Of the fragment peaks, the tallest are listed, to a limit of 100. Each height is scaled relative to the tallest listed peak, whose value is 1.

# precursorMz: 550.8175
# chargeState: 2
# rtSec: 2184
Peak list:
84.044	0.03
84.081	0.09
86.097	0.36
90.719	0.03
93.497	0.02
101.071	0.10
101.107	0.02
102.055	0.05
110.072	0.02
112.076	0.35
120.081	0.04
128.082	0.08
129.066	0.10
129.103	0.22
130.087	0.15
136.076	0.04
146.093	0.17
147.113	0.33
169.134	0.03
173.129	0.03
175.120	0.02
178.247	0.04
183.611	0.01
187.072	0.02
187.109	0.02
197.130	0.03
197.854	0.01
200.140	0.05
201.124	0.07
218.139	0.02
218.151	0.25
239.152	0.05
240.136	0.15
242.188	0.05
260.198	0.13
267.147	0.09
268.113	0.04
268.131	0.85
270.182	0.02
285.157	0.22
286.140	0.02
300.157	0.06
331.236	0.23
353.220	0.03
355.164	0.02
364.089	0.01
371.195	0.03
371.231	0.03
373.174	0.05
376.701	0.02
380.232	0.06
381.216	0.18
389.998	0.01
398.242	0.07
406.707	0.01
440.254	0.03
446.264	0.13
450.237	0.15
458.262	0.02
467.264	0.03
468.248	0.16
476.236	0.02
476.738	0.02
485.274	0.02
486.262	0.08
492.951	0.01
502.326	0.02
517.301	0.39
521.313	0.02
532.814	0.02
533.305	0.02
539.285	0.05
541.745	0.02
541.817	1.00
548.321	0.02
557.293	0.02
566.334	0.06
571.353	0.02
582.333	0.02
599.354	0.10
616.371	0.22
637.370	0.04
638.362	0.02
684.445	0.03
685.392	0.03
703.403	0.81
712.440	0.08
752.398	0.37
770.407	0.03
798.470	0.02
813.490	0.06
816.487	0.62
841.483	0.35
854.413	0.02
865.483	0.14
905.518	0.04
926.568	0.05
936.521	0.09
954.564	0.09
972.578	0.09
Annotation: y1 +K 147.113 | y2 +A 218.151 | y3 +L 331.236 | y4 +D 446.264 | y5 +A 517.301 | y6 +V 616.371 | y7 +S 703.403 | y8 +L 816.487 | y9 +K(fo) 972.578 | b2 +QK(fo) 285.157 | b3 +L 398.242 | b4 +S 485.274 | b7 +VAD 770.407 | y1-H2O 129.103 | y1-NH3 130.087 | y2-H2O 200.140 | y2-NH3 201.124 | y7-H2O 685.392 | y8-H2O 798.470 | y9-H2O 954.564 | b2-H2O 267.147 | b2-NH3 268.131 | b3-H2O 380.232 | b3-NH3 381.216 | b4-H2O 467.264 | b4-NH3 468.248 | b5-H2O 566.334 | b6-H2O 637.370 | b7-H2O 752.398 | b7-H2O²⁺ 376.701 | b8-H2O 865.483 | b9-H2O 936.521 | a1 101.071 | prec-H2O²⁺ 541.817 | int. AD 187.072 | int. SV 187.109 | int. K(fo)L-CO 242.188 | int. K(fo)L 270.182 | int. VAD 286.140 | int. ADL 300.157 | int. ADLA 371.195 | int. LSVA 371.231 | int. SVAD 373.174 | imm Q-NH3 84.044 | imm K-NH3 84.081 | imm L/I 86.097 | imm K 101.107
Top candidate: QK(fo)LSVADLAK
Chance of being right: 0.90
Modified residues: formylation on K2; Calculated monoisotopic mass: 1099.6237 Da; Error: -3.0 ppm; Intensity explained: 74%; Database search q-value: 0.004; Neutral mass: 1099.620 Da

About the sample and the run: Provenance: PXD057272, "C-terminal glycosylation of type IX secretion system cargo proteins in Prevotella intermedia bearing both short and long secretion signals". Source organism: Prevotella intermedia ATCC 25611 = DSM 20706. The sample: strain: ATCC 25611; medium: brain-heart infusion and tryptic soy broth with hemin, vitamin K and cysteine; time: 24 h growth. The sample was digested using trypsin. The fragmentation method was HCD, and the measurements were made on Orbitrap Fusion Lumos.